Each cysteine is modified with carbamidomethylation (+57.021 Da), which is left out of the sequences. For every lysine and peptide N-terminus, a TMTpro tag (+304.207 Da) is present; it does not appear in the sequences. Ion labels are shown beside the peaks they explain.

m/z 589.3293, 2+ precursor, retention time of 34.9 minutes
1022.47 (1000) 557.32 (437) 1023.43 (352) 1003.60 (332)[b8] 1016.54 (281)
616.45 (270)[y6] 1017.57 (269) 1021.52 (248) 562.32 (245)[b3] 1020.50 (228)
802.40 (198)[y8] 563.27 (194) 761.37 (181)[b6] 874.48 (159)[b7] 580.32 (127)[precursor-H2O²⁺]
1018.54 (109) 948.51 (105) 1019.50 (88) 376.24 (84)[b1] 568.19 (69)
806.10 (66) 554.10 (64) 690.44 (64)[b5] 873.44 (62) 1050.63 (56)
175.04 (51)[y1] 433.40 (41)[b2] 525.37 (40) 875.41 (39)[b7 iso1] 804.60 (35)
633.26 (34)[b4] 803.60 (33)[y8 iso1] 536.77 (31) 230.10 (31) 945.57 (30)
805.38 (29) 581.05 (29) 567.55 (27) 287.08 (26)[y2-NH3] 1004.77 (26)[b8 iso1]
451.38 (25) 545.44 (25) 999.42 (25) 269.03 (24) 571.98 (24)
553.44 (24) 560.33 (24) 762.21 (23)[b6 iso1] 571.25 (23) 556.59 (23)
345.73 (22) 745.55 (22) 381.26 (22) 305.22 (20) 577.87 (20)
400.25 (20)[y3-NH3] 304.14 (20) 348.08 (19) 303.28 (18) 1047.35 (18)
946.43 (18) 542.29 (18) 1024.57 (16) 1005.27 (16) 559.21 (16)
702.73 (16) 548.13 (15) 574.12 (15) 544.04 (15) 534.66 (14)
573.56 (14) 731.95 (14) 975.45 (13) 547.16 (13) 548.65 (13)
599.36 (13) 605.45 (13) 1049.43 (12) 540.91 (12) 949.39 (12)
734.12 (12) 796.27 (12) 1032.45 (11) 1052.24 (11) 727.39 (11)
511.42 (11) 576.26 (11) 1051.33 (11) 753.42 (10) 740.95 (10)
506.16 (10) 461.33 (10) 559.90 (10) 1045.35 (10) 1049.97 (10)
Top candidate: AGEAGAIER
Posterior probability: 0.99
Modified residues: only the fixed ones
Molecular formula: C43[13C]7H85N13[15N]2O17
Precursor error: +1.4 ppm
Share of listed intensity explained: 29%
Bond coverage: 8 of 8
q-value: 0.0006
Protein: Chaperone Ric-8B (Ric8b, Q80XE1)
Protein positions: 12-20
Species: Mus musculus
Precursor neutral mass: 1176.644 Da
Residues the ladder does not order: none

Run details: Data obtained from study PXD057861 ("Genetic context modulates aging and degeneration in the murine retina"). Sampled organism(s): Mus musculus. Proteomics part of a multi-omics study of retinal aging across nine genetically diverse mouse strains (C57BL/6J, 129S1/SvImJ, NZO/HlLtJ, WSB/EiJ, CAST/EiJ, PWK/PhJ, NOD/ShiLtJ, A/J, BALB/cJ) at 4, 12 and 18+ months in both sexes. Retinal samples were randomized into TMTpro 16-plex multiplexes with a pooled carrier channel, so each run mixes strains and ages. Sample conditions: material: retina; mixed conditions: nine mouse strains at 4, 12 and 18 months, both sexes, plus pooled carrier channel. enzyme=trypsin. Acquisition details: instrument Orbitrap Eclipse, fragmentation CID. Fragment masses are of low resolution, good to about 0.5 m/z.